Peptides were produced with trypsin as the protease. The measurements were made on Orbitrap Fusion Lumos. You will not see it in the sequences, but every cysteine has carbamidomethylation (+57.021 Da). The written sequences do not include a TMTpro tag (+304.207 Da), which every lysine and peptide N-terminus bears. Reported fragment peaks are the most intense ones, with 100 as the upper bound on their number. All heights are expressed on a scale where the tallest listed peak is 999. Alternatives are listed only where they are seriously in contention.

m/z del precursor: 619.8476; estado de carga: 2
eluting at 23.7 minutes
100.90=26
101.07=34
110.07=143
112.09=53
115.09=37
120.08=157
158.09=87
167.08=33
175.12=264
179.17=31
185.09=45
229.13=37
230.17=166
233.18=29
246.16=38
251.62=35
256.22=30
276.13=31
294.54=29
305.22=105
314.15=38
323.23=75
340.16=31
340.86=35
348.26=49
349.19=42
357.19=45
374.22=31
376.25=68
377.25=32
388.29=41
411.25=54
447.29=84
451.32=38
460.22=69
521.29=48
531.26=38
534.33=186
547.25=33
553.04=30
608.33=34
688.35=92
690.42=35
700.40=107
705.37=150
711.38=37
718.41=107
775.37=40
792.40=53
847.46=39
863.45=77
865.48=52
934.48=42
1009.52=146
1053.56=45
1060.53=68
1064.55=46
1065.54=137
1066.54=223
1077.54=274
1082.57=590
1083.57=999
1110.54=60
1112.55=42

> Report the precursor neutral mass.
The neutral mass is 1237.681 Da, from (m/z − 1.00728) × 2.

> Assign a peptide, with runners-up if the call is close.
1. AASPSFQAR (secure)

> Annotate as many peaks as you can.
175.12: y1 | 534.33: b3 | 120.08: immonium F | 705.37: y6 | 700.40: b5-H2O | 718.41: b5 | 305.22: intact tag | 688.35: y6-NH3 | 158.09: y1-NH3 | 447.29: b2 | 863.45: y8 | 460.22: int. PSFQ | 376.25: b1 | 792.40: y7 | 112.09: immonium R-NH3 | 865.48: b6 | 348.26: a1 | 521.29: y4 | 357.19: y3-NH3 | 775.37: y7-NH3 | 847.46: b6-H2O | 246.16: y2 | 531.26: int. PSFQA | 229.13: y2-NH3 | 690.42: a5 | 101.07: immonium Q | 608.33: y5 | 374.22: y3

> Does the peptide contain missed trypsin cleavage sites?
Missed sites: 0.

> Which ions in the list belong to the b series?
b1, b2, b3, b5 and b6.